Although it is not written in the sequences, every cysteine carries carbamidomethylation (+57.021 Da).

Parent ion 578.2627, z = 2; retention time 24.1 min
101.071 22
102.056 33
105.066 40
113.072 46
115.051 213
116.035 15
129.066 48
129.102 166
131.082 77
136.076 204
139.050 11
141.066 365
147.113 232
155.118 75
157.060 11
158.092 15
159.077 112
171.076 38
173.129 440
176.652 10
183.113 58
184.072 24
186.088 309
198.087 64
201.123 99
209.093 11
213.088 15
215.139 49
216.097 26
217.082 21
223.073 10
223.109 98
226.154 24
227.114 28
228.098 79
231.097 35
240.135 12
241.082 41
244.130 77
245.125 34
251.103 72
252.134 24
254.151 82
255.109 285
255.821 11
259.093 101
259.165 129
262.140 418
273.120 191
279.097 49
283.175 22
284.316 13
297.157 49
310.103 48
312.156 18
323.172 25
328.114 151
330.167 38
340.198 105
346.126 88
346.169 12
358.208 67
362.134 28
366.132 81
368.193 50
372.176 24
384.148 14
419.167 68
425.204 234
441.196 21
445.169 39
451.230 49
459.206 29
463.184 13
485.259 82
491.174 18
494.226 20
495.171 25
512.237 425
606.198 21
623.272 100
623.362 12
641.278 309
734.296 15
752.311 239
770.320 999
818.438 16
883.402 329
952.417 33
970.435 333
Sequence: GGASIEESYDK, 99%
Mods: none
Chemical formula: C48H74N12O21
Share of listed intensity explained: 83%
From protein: NADH oxidase (TPE_0842, S5ZYX1)
Observed mass: 1154.511 Da
Order taken from the database: none
Annotated peaks: 147.11 -> y1; 262.14 -> y2; 425.20 -> y3; 512.24 -> y4; 641.28 -> y5; 770.32 -> y6; 883.40 -> y7; 970.44 -> y8; 115.05 -> b2; 186.09 -> b3; 273.12 -> b4; 129.10 -> y1-18; 244.13 -> y2-18; 494.23 -> y4-18; 623.27 -> y5-18; 752.31 -> y6-18; 255.11 -> b4-18; 368.19 -> b5-18; 158.09 -> a3; 245.13 -> a4; 101.07 -> internal GA-28; 129.07 -> internal GA; 131.08 -> internal AS-28; 141.07 -> internal AS-18; 159.08 -> internal AS; 173.13 -> internal SI-28; 183.11 -> internal SI-18; 198.09 -> internal GAS-18; 201.12 -> internal SI; 216.10 -> internal GAS; 217.08 -> internal ES; 223.11 -> internal SY-28; 231.10 -> internal EE-28; 241.08 -> internal EE-18; 251.10 -> internal SY; 259.09 -> internal EE; 279.10 -> internal YD; 312.16 -> internal SIE-18; 328.11 -> internal EES-18; 330.17 -> internal SIE; 346.13 -> internal EES; 366.13 -> internal SYD; 372.18 -> internal IEE; 459.21 -> internal SIEE; 495.17 -> internal ESYD; 102.06 -> Imm-E; 136.08 -> Imm-Y

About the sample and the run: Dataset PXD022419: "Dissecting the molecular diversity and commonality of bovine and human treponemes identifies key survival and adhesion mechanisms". Recorded for this sample: organism: Treponema pedis; material: cell pellet. Digestion enzyme: trypsin. Note that the instrument was Q Exactive.